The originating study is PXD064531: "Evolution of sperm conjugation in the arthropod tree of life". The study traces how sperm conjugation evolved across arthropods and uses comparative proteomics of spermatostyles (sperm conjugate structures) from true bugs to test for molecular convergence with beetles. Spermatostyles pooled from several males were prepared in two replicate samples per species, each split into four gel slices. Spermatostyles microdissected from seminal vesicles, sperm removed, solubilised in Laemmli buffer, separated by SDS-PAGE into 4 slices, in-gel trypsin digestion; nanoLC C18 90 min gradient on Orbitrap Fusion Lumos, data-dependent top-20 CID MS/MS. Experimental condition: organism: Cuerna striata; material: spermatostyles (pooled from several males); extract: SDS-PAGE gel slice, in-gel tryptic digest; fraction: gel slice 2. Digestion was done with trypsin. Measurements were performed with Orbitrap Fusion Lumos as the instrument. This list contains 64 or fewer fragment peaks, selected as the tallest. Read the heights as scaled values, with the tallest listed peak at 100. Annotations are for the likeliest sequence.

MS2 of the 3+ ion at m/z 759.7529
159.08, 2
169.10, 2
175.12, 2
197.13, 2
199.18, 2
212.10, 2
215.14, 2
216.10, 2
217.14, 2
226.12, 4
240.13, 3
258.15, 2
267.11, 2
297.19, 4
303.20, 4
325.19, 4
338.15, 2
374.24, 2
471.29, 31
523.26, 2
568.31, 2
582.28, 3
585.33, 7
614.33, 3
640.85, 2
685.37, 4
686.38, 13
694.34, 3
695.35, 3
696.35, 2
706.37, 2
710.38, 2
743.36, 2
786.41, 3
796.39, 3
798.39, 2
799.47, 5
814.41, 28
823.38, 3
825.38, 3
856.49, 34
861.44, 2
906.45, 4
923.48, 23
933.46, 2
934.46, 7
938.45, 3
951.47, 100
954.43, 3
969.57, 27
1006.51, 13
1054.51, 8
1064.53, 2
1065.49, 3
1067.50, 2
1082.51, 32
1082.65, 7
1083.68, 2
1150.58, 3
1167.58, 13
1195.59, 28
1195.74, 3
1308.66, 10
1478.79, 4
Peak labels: 303.20: y3 | 374.24: y4 | 471.29: y5 | 686.38: y7 | 799.47: y8 | 856.49: y9 | 969.57: y10 | 1082.65: y11 | 1195.74: y12 | 258.15: b2 | 614.33: b5 | 685.37: b6 | 814.41: b7 | 951.47: b8 | 1082.51: b9 | 1195.59: b10 | 1478.79: b13 | 568.31: y6-NH3 | 240.13: b2-H2O | 796.39: b7-H2O | 933.46: b8-H2O | 1065.49: b9-NH3 | 923.48: a8 | 1054.51: a9 | 169.10: int PA | 197.13: int IT-H2O | 212.10: int NP | 215.14: int IT | 216.10: int TN | 226.12: int PAG | 267.11: int EH | 325.19: int PAGV | 338.15: int AEH
Best hit: KEGWLAEHMLILGITNPAGVK
Confidence in the match: 99%
Could also be: none found
PTMs: none
Formula: C104H169N27O28S
Calculated mass: 2276.2351 Da
Precursor error: +0.8 ppm
Order not fixed by the main ion series: K1-E2, G3-L5, T15-N16, G19-K21